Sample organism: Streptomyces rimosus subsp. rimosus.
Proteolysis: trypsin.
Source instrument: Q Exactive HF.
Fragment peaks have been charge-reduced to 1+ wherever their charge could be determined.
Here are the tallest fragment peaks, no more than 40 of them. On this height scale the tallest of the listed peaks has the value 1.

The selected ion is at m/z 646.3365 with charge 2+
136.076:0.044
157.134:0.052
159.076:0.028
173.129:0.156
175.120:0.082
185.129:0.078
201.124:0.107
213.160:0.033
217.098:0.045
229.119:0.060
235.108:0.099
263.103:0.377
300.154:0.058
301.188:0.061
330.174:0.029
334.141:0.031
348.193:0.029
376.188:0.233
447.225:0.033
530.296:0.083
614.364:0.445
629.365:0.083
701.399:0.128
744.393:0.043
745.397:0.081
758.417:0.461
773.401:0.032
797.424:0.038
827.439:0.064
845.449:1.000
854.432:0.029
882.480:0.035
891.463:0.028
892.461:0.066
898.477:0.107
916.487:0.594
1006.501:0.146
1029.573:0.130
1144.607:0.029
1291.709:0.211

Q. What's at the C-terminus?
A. Arginine, R.

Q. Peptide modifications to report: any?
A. None to report.

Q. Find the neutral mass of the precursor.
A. (m/z − 1.00728) × 2 = 1290.658 Da.

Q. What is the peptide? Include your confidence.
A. FDLASGSPGALTR
ID confidence: near certain, 99%

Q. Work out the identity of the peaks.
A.
175.120 → y1
614.364 → y6
701.399 → y7
758.417 → y8
845.449 → y9
916.487 → y10
1029.573 → y11
1144.607 → y12
263.103 → b2
376.188 → b3
447.225 → b4
827.439 → y9-H2O
898.477 → y10-H2O
235.108 → a2
348.193 → a3
157.134 → internal LA-CO
159.076 → internal AS
185.129 → internal LA
201.124 → internal DL-CO
229.119 → internal DL
300.154 → internal DLA

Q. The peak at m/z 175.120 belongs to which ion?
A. Assignment for m/z 175.120: y1, i.e. the last residue (R), charge 1+.

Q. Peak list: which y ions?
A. y1, y6, y7, y8, y9, y10, y11 and y12.

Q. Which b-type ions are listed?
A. b2, b3 and b4.